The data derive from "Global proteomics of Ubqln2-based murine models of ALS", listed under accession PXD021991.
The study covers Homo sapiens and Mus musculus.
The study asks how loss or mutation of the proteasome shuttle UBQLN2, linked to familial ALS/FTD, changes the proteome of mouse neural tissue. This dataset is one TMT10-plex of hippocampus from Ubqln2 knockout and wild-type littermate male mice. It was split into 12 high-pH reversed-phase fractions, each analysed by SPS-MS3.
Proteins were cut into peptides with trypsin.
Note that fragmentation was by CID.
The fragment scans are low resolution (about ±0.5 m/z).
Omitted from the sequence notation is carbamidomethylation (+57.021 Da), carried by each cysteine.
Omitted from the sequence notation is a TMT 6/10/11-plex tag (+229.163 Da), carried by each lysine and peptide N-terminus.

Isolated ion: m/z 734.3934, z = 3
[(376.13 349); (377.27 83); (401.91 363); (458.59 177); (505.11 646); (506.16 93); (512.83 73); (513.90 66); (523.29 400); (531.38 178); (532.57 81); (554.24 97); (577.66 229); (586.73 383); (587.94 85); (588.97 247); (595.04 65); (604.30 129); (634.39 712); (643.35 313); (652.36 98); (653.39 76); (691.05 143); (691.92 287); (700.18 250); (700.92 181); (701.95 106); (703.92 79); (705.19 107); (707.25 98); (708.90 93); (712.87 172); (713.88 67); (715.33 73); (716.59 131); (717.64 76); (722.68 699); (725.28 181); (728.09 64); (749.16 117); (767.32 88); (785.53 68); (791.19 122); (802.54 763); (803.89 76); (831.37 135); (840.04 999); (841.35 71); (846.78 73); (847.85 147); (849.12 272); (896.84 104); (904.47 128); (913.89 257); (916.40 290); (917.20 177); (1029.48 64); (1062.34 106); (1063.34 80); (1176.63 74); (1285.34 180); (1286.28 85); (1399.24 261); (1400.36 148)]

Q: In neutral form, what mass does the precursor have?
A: Mass (neutral) 2200.158 Da, computed as (m/z − 1.00728) × 3.

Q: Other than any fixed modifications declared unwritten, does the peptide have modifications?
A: No, none to report.

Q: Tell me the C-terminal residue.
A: K = lysine.

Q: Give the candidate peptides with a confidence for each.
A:
  NPIDQCNTLNPTVEK (prob. 0.99)

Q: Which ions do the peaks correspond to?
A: 376.13 y1, 377.27 y1 13C, 401.91 y5++, 458.59 y6++, 505.11 y2, 506.16 y2 13C, 554.24 b3, 577.66 b8-H2O++, 586.73 b8++, 604.30 y3, 634.39 b9-H2O++, 643.35 b9++, 700.18 b10++, 705.19 y4, 749.16 b11++, 767.32 y11++, 802.54 y5, 840.04 b13-H2O++, 849.12 b13++, 904.47 b14-H2O++, 913.89 b14++, 916.40 y6, 1029.48 y7, 1285.34 b9, 1286.28 b9 13C

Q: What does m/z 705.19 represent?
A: The peak at m/z 705.19 belongs to y4, i.e. the last 4 residues (TVEK), charge 1+.

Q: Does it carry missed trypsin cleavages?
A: No missed cleavages.

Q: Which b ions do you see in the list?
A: b3, b8, b9, b10, b11, b13 and b14.